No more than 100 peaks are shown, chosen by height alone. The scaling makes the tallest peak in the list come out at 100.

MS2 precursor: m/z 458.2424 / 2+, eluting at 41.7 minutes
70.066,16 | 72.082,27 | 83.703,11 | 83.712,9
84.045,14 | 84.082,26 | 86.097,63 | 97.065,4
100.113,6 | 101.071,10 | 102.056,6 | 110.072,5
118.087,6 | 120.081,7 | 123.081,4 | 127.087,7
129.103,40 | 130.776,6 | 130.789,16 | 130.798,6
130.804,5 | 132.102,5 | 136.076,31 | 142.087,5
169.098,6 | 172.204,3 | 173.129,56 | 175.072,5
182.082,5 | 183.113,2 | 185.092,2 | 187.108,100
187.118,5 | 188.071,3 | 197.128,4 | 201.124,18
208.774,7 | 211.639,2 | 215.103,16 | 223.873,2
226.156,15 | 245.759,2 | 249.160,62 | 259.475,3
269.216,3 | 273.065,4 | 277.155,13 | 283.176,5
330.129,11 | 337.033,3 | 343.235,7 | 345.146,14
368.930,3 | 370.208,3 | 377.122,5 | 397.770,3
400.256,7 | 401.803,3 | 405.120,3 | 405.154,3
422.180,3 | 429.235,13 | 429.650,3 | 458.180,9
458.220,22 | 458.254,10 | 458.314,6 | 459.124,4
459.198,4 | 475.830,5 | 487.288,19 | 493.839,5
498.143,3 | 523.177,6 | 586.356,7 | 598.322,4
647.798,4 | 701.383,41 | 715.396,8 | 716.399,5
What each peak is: [(118.09, "y1+ +V"), (343.24, "y3+ +PK"), (400.26, "y4+ +G"), (487.29, "y5+ +S"), (586.36, "y6+ +V"), (701.38, "y7+ +D"), (215.10, "b2+ +DV"), (330.13, "b3+ +D"), (187.11, "a2+"), (283.18, "internal GPK"), (370.21, "internal SGPK"), (70.07, "P immonium"), (72.08, "V immonium"), (84.08, "K-NH3 immonium")]
Assignment: DVDVSGPKV
Certainty: very strong
Mods: none
Chemical formula: C39H66N10O15
Monoisotopic mass: 914.4709 Da
Explained intensity: 31%
Cleavages seen: 6 of 8
Taxon: Homo sapiens
Measured neutral mass: 914.470 Da
Residues the ladder does not order: D1-V2, P7-K8

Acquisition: Sample species: Homo sapiens. Sample details: material: leukemic blasts; clinical group: acute myeloid leukemia; extract: MHC class I peptides. Protease treatment was omitted before the peptides were measured. Spectra from Q Exactive HF.